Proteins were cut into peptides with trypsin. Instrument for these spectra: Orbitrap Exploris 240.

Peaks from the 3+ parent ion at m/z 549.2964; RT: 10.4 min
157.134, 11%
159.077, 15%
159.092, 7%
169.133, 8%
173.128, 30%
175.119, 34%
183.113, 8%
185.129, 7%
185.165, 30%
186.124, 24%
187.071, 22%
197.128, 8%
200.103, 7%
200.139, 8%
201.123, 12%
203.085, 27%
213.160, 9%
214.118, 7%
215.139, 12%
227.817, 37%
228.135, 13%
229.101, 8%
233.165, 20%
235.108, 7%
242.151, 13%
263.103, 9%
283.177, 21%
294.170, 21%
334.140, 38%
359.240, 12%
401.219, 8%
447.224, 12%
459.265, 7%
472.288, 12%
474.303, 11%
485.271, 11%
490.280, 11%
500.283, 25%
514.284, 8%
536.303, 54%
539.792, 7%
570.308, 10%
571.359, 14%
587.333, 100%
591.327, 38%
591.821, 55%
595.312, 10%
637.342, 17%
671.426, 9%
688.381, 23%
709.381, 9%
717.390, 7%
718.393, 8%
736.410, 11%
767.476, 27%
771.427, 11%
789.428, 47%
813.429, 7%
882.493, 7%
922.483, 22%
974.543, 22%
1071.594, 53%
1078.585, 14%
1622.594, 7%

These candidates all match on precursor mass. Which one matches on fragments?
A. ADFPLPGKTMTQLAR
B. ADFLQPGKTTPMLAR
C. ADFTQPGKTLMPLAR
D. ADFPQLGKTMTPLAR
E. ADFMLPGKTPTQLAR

Choose B, ADFLQPGKTTPMLAR.

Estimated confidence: confident, 99%
What each peak is: 157.134 LA-28 internal | 159.077 a2 | 175.119 y1 | 185.129 LA internal | 186.124 GK internal | 187.071 b2 | 229.101 PM internal | 235.108 DF-28 internal | 242.151 LQ internal | 263.103 DF internal | 283.177 PGK internal | 294.170 y5^2 | 334.140 b3 | 359.240 y3 | 447.224 b4 | 459.265 y8^2 | 485.271 PGKTT internal | 490.280 y4 | 536.303 y10^2 | 570.308 y5-17 | 587.333 y5 | 591.327 y11-18^2 | 591.821 y11-17^2 | 688.381 y6 | 789.428 y7 | 974.543 y9 | 1071.594 y10